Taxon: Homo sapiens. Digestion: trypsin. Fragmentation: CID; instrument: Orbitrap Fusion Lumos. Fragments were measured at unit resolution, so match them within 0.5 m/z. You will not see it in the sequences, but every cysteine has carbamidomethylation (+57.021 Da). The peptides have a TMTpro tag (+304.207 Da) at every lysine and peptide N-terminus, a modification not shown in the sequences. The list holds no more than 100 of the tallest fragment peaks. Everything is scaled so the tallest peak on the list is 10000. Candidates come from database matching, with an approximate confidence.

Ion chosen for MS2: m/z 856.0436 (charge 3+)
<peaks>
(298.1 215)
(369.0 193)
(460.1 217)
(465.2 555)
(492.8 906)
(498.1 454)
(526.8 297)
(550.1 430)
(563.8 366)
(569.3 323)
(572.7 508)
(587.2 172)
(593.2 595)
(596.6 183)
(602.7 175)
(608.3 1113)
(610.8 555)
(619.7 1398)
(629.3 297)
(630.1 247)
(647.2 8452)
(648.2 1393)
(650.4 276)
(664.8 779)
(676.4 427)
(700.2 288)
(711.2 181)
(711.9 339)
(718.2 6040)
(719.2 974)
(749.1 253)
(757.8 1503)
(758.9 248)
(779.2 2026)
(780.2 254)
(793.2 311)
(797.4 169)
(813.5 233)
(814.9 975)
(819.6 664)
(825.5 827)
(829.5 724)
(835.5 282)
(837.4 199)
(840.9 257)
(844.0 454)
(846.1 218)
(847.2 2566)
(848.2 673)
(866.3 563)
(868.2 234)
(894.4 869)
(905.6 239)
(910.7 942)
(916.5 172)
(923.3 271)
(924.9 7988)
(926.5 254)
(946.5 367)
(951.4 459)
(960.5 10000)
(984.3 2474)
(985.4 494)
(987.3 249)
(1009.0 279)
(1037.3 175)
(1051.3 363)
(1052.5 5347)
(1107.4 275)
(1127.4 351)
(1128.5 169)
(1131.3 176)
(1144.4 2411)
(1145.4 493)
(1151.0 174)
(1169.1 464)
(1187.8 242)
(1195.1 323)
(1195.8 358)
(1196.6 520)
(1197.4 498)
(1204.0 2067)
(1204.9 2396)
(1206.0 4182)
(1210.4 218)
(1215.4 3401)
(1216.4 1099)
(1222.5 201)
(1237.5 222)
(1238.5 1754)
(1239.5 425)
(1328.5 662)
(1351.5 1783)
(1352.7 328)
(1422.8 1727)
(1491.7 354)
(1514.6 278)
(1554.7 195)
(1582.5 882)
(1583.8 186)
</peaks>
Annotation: 465.2 (b1+); 492.8 (y9++); 550.1 (y5+); 572.7 (y10++); 593.2 (b2+); 608.3 (y11++); 619.7 (b8++); 629.3 (y6-H2O+); 647.2 (y6+); 648.2 (y6+ M+1); 650.4 (b3+); 664.8 (y12++); 700.2 (y7-H2O+); 711.9 (b10++); 718.2 (y7+); 719.2 (y7+ M+1); 757.8 (y13++); 779.2 (b4+); 780.2 (b4+ M+1); 847.2 (y8+); 866.3 (b5+); 894.4 (y16++); 923.3 (b6+); 924.9 (b13++); 960.5 (b14++); 984.3 (y9+); 985.4 (y9+ M+1); 987.3 (y18++); 1009.0 (b15++); 1051.3 (y19++); 1052.5 (b7+); 1144.4 (y10+); 1145.4 (y10+ M+1); 1196.6 (b19++); 1215.4 (y11+); 1216.4 (y11+ M+1); 1238.5 (b8+); 1239.5 (b8+ M+1); 1328.5 (y12+); 1351.5 (b9+); 1352.7 (b9+ M+1); 1514.6 (y13+); 1582.5 (b11+)
Best match: CQGESGEWIACHEAPGGTCR
Estimated probability: 0.99
Theoretical neutral mass: 2565.1120 Da | Precursor mass error: -1.2 ppm | Cleavages seen: 16 of 19 | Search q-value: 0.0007 | From protein: Myomesin-3 (MYOM3, Q5VTT5) | Protein positions: 412-431 | Protein's organism: Homo sapiens | Measured neutral mass: 2565.109 Da | Stretches of unproven order: G16-C19